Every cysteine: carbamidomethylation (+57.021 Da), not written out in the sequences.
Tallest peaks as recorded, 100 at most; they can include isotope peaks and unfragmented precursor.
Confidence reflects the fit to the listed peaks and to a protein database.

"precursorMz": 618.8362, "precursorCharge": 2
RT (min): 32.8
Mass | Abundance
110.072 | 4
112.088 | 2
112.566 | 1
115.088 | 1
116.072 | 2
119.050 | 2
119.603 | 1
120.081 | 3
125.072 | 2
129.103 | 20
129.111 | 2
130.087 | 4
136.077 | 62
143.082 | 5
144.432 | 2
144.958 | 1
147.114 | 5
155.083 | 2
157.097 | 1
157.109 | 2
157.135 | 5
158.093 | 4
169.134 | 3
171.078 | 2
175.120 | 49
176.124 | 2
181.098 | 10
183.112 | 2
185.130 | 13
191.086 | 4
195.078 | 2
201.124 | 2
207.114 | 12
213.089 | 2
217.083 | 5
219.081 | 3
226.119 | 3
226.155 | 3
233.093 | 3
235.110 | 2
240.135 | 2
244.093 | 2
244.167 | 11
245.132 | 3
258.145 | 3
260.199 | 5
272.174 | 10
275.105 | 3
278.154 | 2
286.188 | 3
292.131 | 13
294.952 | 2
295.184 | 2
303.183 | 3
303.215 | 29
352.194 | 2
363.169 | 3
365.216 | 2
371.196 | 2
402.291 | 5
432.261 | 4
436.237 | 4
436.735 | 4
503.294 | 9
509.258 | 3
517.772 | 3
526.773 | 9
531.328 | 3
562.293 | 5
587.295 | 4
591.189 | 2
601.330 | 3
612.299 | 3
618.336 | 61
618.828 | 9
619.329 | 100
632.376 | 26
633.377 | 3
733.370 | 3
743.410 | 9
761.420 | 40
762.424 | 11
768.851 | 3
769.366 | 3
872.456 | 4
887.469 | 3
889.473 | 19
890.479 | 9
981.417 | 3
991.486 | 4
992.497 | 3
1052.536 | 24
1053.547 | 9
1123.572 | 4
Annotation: 136.077 imm. Y, 175.120 y(1), 761.420 y(6), 303.215 y(2), 632.376 y(5), 1052.536 y(8), 889.473 y(7), 185.130 b(2), 292.131 internal-YQ, 207.114 internal-AY-CO, 762.424 y(6) isotope, 526.773 y(8)²⁺, 1053.547 y(8) isotope, 743.410 y(6)-H2O, 890.479 y(7) isotope, 157.135 a(2), 562.293 y(9)²⁺, 1123.572 y(9), 436.237 y(7)-H2O²⁺, 158.093 y(1)-NH3, 872.456 y(7)-NH3, 432.261 y(3), 436.735 y(7)-H2O²⁺ isotope, 531.328 y(4), 258.145 internal-EK, 633.377 y(5) isotope, 517.772 y(8)-H2O²⁺, 363.169 internal-AYQ, 286.188 y(2)-NH3, 235.110 internal-AY, 240.135 internal-EK-H2O, 201.124 internal-TV, 176.124 y(1) isotope, 112.088 imm. R-NH3, 157.109 y(1)-H2O, 183.112 internal-TV-H2O
Likeliest peptide: IAYQETVEKR
Confidence: 0.99
Other possibilities: none close
Formula: C54H89N15O18 | Monoisotopic mass: 1235.6510 Da | Mass error: +5.5 ppm | Matched intensity: 52% | Source protein: HEAT repeat-containing protein 3 (HEATR3, Q7Z4Q2) | Precursor neutral mass: 1235.658 Da | Residues the ladder does not order: none

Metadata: Species: Homo sapiens. Method used for fragmentation: HCD.